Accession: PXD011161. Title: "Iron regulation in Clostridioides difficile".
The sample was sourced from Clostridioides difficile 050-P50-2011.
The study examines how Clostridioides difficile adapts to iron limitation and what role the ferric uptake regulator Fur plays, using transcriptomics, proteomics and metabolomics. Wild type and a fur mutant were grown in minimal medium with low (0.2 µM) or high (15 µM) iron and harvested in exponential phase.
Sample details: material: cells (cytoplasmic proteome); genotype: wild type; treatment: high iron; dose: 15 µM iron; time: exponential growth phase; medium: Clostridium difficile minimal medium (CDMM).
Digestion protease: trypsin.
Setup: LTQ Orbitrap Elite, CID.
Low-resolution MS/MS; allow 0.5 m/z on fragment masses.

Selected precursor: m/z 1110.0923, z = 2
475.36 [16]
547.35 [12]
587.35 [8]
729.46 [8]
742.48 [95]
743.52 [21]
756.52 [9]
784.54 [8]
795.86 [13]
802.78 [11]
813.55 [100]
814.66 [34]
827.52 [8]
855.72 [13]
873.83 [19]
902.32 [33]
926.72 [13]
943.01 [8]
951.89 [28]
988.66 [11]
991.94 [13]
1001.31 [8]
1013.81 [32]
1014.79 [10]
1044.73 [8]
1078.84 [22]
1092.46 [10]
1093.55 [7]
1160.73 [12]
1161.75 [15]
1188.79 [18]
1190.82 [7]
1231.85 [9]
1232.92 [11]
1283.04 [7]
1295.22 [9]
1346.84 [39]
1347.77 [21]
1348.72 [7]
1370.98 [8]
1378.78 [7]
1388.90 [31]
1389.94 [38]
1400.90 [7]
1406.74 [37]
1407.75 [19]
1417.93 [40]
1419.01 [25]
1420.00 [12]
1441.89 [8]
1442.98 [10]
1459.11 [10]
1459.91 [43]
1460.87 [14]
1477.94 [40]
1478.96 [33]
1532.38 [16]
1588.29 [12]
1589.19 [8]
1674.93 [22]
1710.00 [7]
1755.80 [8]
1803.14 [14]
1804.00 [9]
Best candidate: AFVVGGTGLADAM(+15.99)SIAPVASQLK (99%)
PTMs: oxidation on M13 | Molecular formula: C98H163N25O31S | Theoretical neutral mass: 2218.1668 Da | Explained intensity: 72% | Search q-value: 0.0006 | From protein: Precursor of the S-layer proteins (slpA, Q183M8) | Location: 531-553 | Observed mass: 2218.170 Da | Order not shown by the fragments: A1-F2, G5-L9, P17-A19, S20-K23
Explained peaks:
475.36 [16] = y4
547.35 [12] = unknown
587.35 [8] = unknown
729.46 [8] = unknown
742.48 [95] = y7
743.52 [21] = y7 13C
756.52 [9] = unknown
784.54 [8] = b9-18
795.86 [13] = unknown
802.78 [11] = b9
813.55 [100] = y8
814.66 [34] = y8 13C
827.52 [8] = unknown
855.72 [13] = b10-18
873.83 [19] = y18(2+) or b10
902.32 [33] = y19(2+)
926.72 [13] = y9
943.01 [8] = unknown
951.89 [28] = y20(2+)
988.66 [11] = b11
991.94 [13] = unknown
1001.31 [8] = y21(2+)
1013.81 [32] = y10
1014.79 [10] = y10 13C
1044.73 [8] = unknown
1078.84 [22] = unknown
1092.46 [10] = unknown
1093.55 [7] = unknown
1160.73 [12] = y11
1161.75 [15] = unknown
1188.79 [18] = b13-18
1190.82 [7] = unknown
1231.85 [9] = y12
1232.92 [11] = unknown
1283.04 [7] = unknown
1295.22 [9] = unknown
1346.84 [39] = y13
1347.77 [21] = y13 13C
1348.72 [7] = unknown
1370.98 [8] = unknown
1378.78 [7] = a15
1388.90 [31] = b15-18
1389.94 [38] = unknown
1400.90 [7] = y14-17
1406.74 [37] = b15
1407.75 [19] = b15 13C
1417.93 [40] = y14
1419.01 [25] = y14 13C
1420.00 [12] = unknown
1441.89 [8] = unknown
1442.98 [10] = unknown
1459.11 [10] = unknown
1459.91 [43] = b16-18
1460.87 [14] = b16-18 13C
1477.94 [40] = b16
1478.96 [33] = b16 13C
1532.38 [16] = unknown
1588.29 [12] = unknown
1589.19 [8] = unknown
1674.93 [22] = unknown
1710.00 [7] = unknown
1755.80 [8] = unknown
1803.14 [14] = y19
1804.00 [9] = y19 13C